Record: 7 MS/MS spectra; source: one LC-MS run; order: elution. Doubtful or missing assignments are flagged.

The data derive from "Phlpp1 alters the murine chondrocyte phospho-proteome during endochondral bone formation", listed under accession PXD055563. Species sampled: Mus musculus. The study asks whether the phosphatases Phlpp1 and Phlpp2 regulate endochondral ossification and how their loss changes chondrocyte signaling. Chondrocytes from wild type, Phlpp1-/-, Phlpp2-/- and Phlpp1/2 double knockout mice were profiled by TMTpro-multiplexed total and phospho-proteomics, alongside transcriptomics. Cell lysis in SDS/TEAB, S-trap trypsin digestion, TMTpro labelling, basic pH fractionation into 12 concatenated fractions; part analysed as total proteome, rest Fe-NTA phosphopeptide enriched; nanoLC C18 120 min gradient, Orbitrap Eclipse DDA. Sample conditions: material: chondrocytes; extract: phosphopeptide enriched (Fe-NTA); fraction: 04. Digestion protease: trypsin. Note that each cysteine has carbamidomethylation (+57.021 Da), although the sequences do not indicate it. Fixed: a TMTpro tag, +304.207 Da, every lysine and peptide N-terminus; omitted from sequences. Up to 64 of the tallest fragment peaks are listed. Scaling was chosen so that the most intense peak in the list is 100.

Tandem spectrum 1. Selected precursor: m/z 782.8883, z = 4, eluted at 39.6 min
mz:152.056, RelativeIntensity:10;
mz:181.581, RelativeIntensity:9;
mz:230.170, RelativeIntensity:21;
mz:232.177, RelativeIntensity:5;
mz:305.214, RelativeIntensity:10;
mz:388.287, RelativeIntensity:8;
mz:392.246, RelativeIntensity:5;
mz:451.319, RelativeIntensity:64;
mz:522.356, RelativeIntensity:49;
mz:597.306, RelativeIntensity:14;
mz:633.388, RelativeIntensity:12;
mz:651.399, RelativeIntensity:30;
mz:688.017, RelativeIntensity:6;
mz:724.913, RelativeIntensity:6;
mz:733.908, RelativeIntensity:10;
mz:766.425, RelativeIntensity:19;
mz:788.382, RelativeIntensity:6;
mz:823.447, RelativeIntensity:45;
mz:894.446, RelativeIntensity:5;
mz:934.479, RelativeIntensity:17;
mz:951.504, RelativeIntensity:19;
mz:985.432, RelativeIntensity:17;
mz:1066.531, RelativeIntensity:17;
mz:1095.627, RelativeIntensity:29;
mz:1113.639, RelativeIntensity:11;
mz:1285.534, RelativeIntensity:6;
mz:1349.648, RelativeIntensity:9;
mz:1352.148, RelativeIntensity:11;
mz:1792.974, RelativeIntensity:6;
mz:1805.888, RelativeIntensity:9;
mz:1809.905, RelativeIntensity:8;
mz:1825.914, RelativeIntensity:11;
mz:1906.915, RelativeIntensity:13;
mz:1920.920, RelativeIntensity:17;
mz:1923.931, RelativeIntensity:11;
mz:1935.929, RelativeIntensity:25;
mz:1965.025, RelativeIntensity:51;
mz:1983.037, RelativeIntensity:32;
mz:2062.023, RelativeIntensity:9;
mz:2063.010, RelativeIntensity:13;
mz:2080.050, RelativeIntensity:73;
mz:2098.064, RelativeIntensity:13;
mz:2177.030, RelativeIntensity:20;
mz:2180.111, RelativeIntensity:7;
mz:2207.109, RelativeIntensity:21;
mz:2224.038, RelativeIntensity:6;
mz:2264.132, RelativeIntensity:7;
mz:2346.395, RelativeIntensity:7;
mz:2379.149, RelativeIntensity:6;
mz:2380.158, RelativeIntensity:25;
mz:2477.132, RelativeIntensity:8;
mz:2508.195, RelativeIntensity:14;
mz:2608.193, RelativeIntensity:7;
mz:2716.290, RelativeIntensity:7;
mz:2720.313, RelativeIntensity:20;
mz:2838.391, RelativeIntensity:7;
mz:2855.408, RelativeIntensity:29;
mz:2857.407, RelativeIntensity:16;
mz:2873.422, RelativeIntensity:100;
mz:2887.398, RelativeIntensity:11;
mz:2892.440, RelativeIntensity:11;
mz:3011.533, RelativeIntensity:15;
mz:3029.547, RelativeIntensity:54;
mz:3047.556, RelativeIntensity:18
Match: SSSKDSRPS(+79.97)QAAGDN(+0.98)QGDEAK
Est. probability: 85%
Other candidates: something else, probability 15%
Peak labels:
2080.050,b(15)-H3PO4
451.319,y(1)
1965.025,b(14)-H3PO4
522.356,y(2)
823.447,y(5)
651.399,y(3)
1095.627,b(5)-H2O
2380.158,b(18)-H3PO4
951.504,y(6)
766.425,y(4)
934.479,y(6)-NH3
1066.531,y(7)
2063.010,b(14)
633.388,y(3)-H2O
1113.639,b(5)
305.214,whole tag
1792.974,b(12)-H3PO4
392.246,b(1)

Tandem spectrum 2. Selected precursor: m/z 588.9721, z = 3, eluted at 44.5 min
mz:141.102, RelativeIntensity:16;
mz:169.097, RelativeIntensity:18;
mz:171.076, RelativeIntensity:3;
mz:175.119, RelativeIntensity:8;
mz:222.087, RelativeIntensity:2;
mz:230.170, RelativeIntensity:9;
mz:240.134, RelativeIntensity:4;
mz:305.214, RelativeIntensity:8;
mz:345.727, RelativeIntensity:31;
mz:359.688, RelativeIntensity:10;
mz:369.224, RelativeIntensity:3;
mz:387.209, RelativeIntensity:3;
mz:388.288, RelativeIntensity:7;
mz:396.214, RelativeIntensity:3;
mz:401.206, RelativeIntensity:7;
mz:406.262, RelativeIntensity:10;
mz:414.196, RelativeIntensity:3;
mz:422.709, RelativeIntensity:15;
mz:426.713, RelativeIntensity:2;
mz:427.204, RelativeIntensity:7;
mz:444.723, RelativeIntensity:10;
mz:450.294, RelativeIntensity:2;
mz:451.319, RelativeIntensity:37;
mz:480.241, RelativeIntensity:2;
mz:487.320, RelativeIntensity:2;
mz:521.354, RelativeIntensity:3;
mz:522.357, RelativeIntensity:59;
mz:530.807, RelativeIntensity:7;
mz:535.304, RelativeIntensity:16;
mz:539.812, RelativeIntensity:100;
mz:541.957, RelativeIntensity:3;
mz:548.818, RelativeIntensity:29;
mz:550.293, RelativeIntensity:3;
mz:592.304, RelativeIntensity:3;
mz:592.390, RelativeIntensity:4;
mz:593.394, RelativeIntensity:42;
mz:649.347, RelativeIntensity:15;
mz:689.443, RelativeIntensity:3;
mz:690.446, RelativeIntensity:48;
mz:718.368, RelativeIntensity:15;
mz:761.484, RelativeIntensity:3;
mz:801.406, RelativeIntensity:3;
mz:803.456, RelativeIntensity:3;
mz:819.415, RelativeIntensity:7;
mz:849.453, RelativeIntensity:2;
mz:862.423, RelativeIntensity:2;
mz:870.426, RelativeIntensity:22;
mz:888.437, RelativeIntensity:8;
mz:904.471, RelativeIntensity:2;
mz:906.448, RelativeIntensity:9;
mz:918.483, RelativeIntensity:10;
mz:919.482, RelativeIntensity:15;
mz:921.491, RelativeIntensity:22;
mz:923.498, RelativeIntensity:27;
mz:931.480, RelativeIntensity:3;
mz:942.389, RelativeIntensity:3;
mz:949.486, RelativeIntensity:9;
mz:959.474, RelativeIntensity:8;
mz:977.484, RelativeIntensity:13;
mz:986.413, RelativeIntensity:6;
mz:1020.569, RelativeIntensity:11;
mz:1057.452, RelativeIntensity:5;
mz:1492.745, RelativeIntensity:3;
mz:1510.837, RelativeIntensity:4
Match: TENS(+79.97)TSAPAAK
Est. probability: 98%
Peak labels:
522.357,y(2)
690.446,y(4)
593.394,y(3)
451.319,y(1)
345.727,y(4)(2+)
169.097,internal AP
535.304,b(2)
141.102,internal AP-CO
649.347,b(3)
718.368,b(4)-H3PO4
977.484,b(7)-H3PO4
406.262,b(1)
906.448,b(6)-H3PO4
305.214,whole tag
819.415,b(5)-H3PO4
986.413,b(6)-H2O
1057.452,b(7)-H2O
240.134,internal APA
761.484,y(5)

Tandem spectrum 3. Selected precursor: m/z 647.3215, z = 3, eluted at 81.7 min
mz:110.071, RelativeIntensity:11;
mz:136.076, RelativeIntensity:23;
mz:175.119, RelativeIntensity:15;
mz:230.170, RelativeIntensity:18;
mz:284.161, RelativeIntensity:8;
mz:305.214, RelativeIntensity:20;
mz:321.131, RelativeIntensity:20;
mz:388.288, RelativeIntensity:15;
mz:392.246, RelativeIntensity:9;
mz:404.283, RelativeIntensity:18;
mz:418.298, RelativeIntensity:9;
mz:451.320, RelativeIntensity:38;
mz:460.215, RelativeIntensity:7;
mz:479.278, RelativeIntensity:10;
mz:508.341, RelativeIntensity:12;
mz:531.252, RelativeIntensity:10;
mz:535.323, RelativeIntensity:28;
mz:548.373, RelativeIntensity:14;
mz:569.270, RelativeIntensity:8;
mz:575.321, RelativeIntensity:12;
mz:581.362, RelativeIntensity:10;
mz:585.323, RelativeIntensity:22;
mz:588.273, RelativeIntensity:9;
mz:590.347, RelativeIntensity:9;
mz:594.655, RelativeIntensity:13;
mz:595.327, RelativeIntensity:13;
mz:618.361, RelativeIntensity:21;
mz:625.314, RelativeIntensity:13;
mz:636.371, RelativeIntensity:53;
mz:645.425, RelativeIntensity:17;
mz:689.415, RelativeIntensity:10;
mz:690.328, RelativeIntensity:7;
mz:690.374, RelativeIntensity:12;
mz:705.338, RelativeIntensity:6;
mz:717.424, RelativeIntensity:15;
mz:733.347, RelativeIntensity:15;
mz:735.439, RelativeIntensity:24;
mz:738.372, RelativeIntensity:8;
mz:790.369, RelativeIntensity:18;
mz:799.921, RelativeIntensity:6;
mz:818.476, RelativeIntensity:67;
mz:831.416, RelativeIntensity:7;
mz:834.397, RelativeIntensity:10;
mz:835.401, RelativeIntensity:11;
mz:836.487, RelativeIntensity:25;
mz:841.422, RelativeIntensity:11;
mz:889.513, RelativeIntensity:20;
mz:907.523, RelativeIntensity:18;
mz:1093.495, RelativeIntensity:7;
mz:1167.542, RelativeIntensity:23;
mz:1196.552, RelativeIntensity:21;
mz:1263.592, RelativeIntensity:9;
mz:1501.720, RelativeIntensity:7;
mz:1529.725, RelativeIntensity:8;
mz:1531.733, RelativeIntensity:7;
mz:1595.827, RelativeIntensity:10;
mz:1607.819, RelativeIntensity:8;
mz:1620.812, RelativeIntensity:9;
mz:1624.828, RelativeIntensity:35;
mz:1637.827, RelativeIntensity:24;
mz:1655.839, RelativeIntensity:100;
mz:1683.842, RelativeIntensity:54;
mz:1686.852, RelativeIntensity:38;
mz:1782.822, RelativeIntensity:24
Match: VMTVTAVTTTATS(+79.97)DR isolated at M+2
Est. probability: 55%
Other candidates: VMTVTAVTTTAT(+79.97)SDR isolated at M+2, probability 25%; something else, probability 20%
The peaks do not settle the modification site.
Peak labels (top candidate):
818.476,b(5)-H2O
636.371,b(3)
535.323,b(2)
836.487,b(5)
735.439,b(4)
618.361,b(3)-H2O
889.513,b(6)-H2O
305.214,whole tag
907.523,b(6)
404.283,b(1)
175.119,y(1)
733.347,y(7)-H3PO4
717.424,b(4)-H2O
835.401,y(8)-H3PO4+i
531.252,y(5)-H3PO4
834.397,y(8)-H3PO4
460.215,y(4)-H3PO4

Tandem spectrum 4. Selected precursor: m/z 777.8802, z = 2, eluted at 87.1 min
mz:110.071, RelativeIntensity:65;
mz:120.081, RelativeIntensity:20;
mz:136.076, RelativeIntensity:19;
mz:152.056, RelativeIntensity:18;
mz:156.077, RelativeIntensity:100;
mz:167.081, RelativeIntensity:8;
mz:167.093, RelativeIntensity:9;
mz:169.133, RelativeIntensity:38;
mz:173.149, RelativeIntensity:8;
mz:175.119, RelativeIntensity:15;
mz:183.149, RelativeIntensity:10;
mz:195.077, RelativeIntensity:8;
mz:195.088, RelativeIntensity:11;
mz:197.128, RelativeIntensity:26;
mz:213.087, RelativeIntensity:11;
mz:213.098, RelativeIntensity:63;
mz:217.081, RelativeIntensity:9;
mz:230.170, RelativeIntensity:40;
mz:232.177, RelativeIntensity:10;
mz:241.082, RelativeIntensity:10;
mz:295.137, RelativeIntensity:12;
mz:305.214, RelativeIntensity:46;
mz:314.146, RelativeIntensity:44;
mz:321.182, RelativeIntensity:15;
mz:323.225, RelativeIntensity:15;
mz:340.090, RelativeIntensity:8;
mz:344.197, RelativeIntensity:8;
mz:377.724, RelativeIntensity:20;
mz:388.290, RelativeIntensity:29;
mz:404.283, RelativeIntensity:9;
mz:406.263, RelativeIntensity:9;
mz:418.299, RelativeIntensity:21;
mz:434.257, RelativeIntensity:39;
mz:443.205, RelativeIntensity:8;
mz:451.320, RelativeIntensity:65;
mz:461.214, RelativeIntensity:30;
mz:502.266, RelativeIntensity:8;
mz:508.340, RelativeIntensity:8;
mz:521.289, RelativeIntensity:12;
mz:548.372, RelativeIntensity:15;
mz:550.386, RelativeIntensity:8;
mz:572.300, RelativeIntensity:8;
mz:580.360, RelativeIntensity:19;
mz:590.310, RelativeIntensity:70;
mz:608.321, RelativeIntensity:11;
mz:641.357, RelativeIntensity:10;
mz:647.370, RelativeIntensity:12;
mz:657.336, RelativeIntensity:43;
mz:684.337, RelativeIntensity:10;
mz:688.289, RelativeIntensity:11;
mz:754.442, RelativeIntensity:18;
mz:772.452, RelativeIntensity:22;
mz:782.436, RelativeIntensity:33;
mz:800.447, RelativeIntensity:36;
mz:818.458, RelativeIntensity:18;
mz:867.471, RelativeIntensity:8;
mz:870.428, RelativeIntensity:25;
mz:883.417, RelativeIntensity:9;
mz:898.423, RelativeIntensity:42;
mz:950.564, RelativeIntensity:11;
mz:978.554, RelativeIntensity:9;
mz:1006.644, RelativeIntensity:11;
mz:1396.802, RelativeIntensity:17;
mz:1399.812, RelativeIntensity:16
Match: ESS(+79.97)PLPVFTGH
Est. probability: 99%
Peak labels:
156.077,y(1)
590.310,b(3)-H3PO4
110.071,immonium H
213.098,y(2)
305.214,whole tag
314.146,y(3)
657.336,y(6)
898.423,b(5)
434.257,b(1)
169.133,internal PV-CO
800.447,b(5)-H3PO4
461.214,y(4)
197.128,internal PV
870.428,a(5)
120.081,immonium F
521.289,b(2)
688.289,b(3)
195.088,y(2)-H2O
406.263,a(1)
443.205,y(4)-H2O
867.471,y(8)
502.266,internal PVFTG
344.197,internal PVF

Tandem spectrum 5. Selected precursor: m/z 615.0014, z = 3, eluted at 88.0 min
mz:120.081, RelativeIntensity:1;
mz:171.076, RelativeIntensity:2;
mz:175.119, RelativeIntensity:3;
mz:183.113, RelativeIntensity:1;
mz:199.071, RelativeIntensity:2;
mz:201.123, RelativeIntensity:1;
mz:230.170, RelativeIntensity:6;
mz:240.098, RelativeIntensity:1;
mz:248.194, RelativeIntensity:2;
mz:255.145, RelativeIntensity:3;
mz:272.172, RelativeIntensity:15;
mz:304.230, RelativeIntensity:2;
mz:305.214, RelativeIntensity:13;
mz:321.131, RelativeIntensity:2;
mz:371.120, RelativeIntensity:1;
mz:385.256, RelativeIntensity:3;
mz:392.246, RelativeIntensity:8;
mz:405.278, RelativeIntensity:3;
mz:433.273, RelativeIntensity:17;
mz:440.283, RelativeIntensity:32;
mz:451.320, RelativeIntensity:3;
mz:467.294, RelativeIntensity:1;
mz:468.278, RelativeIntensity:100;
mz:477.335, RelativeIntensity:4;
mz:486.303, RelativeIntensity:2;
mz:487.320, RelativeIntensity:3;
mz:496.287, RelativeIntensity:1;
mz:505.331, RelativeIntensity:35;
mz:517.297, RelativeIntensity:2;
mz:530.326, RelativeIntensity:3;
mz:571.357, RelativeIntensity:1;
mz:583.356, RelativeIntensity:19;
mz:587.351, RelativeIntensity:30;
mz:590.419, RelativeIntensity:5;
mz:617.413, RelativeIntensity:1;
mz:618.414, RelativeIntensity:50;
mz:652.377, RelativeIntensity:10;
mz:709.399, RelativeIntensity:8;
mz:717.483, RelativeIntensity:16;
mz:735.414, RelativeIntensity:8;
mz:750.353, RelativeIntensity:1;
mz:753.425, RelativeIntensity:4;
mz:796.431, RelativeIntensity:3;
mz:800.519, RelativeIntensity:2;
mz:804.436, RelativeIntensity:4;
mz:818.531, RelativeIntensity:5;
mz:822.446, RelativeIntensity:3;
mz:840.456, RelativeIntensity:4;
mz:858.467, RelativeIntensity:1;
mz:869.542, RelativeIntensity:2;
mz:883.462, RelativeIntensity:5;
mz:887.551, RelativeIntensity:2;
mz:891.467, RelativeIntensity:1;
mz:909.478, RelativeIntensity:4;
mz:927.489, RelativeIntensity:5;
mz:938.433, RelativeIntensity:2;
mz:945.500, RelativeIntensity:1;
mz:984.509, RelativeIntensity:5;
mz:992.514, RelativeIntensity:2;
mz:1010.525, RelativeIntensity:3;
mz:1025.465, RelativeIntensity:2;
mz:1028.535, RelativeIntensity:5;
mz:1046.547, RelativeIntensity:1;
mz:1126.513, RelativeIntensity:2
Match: SLIVTSSTS(+79.97)PTLPR
Est. probability: 99%
Peak labels:
618.414,b(3)
505.331,b(2)
583.356,y(5)
717.483,b(4)
272.172,y(2)
305.214,whole tag
652.377,y(6)-H3PO4
392.246,b(1)
590.419,a(3)
927.489,y(9)-H3PO4
1028.535,y(10)-H3PO4
818.531,b(5)
840.456,y(8)-H3PO4
753.425,y(7)-H3PO4
477.335,a(2)
385.256,y(3)
175.119,y(1)
255.145,y(2)-NH3
487.320,b(2)-H2O
486.303,y(4)
800.519,b(5)-H2O
1126.513,y(10)
1025.465,y(9)
887.551,b(6)-H2O
938.433,y(8)
183.113,internal VT-H2O
201.123,internal VT
750.353,y(6)

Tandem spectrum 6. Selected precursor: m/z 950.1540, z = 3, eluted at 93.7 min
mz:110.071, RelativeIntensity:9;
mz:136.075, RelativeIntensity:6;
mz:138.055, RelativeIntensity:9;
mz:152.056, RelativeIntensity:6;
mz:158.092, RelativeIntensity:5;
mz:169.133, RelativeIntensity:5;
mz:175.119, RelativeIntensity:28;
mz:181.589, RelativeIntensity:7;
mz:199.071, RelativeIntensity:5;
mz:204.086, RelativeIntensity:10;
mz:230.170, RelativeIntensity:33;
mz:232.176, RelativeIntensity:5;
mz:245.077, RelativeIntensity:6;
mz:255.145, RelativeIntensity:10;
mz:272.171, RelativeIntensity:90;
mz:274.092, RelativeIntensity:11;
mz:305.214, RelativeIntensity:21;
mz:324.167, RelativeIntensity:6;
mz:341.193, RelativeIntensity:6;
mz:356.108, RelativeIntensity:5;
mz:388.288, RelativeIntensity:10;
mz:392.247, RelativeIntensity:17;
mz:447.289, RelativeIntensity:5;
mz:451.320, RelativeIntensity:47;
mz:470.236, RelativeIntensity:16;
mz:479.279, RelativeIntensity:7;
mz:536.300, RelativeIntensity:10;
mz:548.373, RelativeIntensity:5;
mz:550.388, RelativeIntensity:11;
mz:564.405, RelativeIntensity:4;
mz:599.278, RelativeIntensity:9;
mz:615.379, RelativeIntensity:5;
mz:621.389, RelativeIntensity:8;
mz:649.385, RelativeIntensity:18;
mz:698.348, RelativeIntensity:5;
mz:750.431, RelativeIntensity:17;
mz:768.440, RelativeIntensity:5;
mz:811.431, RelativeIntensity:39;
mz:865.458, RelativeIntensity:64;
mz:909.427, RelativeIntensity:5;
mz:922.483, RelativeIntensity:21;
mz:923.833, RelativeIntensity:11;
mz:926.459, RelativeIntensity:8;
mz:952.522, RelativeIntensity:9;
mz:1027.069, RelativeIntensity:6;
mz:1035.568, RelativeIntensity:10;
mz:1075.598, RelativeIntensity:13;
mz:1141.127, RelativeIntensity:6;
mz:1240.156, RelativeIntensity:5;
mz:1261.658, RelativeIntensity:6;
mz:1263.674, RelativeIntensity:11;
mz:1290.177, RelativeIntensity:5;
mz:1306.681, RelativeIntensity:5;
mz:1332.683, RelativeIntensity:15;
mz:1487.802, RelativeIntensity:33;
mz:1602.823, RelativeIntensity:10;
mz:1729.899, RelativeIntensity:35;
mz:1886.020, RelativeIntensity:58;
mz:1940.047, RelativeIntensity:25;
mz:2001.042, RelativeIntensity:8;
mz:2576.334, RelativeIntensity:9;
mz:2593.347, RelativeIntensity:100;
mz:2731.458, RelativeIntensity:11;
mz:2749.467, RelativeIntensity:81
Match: SSGLTNGILDEKDIVEES(+79.97)PR isolated at M+1
Est. probability: 85%
Other candidates: something else, probability 15%
Peak labels:
272.171,y(2)
1886.020,y(14)-H3PO4
811.431,y(7)-H3PO4
1487.802,y(10)-H3PO4
175.119,y(1)
305.214,whole tag
649.385,b(4)
392.247,b(1)
750.431,b(5)
470.236,y(4)-H3PO4
536.300,b(3)
255.145,y(2)-NH3
1602.823,y(11)-H3PO4
599.278,y(5)-H3PO4
926.459,y(8)-H3PO4
621.389,a(4)
479.279,b(2)
341.193,y(3)-H3PO4
158.092,y(1)-NH3
698.348,y(6)-H3PO4

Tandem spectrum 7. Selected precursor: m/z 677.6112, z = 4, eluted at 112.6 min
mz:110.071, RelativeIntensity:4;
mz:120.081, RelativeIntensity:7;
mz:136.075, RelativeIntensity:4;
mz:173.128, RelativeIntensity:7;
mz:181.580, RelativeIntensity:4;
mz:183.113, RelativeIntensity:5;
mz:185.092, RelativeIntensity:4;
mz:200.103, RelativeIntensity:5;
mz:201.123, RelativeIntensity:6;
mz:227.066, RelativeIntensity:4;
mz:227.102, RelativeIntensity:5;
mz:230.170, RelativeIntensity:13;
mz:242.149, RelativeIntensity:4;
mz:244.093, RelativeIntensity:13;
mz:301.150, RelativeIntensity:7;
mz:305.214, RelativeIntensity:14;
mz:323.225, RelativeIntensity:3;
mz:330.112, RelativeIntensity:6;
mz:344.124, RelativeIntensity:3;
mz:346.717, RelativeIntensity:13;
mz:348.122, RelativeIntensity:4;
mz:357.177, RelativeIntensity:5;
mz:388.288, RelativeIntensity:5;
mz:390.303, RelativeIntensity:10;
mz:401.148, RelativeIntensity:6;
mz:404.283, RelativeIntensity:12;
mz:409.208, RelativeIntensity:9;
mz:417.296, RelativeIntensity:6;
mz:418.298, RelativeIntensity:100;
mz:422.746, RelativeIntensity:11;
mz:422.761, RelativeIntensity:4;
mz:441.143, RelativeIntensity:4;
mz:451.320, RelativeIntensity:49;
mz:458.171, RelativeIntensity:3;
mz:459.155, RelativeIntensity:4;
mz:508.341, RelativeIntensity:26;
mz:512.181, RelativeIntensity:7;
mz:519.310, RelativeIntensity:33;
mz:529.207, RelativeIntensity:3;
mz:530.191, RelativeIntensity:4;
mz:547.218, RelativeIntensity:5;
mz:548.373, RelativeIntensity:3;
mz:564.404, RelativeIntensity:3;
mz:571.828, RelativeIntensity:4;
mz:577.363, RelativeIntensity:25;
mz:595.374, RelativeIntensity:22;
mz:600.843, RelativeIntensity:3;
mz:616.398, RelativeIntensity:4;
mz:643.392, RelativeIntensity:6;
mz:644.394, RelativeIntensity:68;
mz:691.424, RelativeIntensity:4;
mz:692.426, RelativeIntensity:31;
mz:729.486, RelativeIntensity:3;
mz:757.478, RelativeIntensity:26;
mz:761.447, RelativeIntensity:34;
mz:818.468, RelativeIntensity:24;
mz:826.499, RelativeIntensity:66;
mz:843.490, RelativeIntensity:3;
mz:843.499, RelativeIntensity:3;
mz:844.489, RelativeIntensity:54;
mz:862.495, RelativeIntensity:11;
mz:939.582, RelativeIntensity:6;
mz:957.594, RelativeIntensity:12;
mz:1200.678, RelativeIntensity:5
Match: IPEISIQDM(+15.99)TAQVTS(+79.97)PSGK isolated at M+1
Est. probability: 85%
Other candidates: something else, probability 15%
Peak labels:
418.298,b(1)
644.394,b(3)
826.499,b(5)-H2O
451.320,y(1)
761.447,y(5)-H3PO4
692.426,y(4)
508.341,y(2)
757.478,b(4)
577.363,y(3)-H2O
595.374,y(3)
305.214,whole tag
346.717,y(4)(2+)
244.093,internal QD
957.594,b(6)
862.495,y(6)-H3PO4
390.303,a(1)
301.150,internal TAQ
173.128,internal IS-CO
201.123,internal IS
939.582,b(6)-H2O
227.102,internal PE
200.103,internal AQ
1200.678,b(8)
357.177,internal IQD
183.113,internal IS-H2O
242.149,internal IQ
185.092,internal PS
616.398,a(3)
729.486,a(4)